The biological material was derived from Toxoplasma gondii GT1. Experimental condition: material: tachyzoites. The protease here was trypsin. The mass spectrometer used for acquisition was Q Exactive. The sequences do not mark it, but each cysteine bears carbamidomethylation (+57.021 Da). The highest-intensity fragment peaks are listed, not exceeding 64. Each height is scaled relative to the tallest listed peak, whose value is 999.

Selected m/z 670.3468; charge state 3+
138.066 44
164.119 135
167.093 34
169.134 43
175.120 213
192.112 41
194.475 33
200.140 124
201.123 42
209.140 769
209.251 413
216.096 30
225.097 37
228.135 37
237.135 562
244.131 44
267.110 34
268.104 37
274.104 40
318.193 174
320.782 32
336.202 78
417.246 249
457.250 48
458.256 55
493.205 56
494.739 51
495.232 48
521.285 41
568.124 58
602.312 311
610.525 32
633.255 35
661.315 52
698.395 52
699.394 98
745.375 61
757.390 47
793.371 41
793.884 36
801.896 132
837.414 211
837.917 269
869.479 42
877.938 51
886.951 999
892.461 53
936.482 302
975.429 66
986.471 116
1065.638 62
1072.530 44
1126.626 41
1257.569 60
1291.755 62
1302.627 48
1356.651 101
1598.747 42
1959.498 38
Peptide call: HVVANGLDTVWREDLER (almost certain)
Monoisotopic mass: 2008.0126 Da
Mass error: +3.0 ppm
Bonds covered: 9 of 16
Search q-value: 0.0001
Taxon: Toxoplasma gondii
Precursor neutral mass: 2008.019 Da
Residues the ladder does not order: G6-D8, T9-R12, E13-D14, L15-E16
Peak assignments:
175.120  y1
201.123  TV internal
209.140  a2
237.135  b2
318.193  b3-18
336.202  b3
417.246  y3
521.285  b5
602.312  y9^2
661.315  y5
801.896  y13^2
837.414  y14^2
837.917  y14^2 isotope
877.938  y15-18^2
886.951  y15^2
936.482  y16^2
986.471  y7-17